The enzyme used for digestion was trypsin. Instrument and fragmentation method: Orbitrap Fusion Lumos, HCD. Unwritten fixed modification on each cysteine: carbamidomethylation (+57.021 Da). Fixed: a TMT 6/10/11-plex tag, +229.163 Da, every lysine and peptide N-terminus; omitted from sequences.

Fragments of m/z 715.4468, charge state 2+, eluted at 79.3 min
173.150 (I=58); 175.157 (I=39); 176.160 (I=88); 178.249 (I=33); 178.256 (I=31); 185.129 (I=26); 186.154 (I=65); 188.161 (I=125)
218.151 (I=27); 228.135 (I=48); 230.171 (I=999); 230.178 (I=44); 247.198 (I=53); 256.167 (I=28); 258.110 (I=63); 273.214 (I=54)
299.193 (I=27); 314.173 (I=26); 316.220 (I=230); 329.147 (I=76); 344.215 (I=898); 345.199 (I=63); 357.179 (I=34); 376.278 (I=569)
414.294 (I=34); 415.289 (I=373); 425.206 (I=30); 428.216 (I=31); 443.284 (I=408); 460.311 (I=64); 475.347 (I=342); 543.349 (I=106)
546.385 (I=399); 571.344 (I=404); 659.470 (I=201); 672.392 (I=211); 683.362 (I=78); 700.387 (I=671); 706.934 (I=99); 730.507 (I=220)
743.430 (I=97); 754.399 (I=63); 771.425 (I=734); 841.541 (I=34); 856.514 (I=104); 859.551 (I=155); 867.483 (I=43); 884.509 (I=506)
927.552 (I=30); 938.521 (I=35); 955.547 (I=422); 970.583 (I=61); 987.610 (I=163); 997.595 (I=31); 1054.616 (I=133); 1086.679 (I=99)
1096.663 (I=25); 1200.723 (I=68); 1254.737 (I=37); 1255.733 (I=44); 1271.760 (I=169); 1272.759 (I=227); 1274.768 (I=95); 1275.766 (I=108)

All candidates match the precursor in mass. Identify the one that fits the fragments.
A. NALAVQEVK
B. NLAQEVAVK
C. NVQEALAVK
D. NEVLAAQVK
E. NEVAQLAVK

Choice C, NVQEALAVK.

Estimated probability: 99%
Peak identities: 185.13 = internal-AL; 228.14 = internal-VQ; 230.17 = tag ion; 256.17 = internal-ALA; 258.11 = internal-QE; 314.17 = internal-EAL; 316.22 = a1; 329.15 = internal-QEA; 344.22 = b1; 357.18 = internal-VQE; 376.28 = y1; 415.29 = a2; 428.22 = internal-VQEA; 443.28 = b2; 475.35 = y2; 543.35 = a3; 546.39 = y3; 571.34 = b3; 659.47 = y4; 672.39 = a4; 683.36 = b4-NH3; 700.39 = b4; 706.93 = precursor-NH3(2+); 730.51 = y5; 743.43 = a5; 754.40 = b5-NH3; 771.43 = b5; 841.54 = y6-H2O; 856.51 = a6; 859.55 = y6; 867.48 = b6-NH3; 884.51 = b6; 927.55 = a7; 938.52 = b7-NH3; 955.55 = b7; 970.58 = y7-NH3; 987.61 = y7; 1054.62 = b8; 1086.68 = y8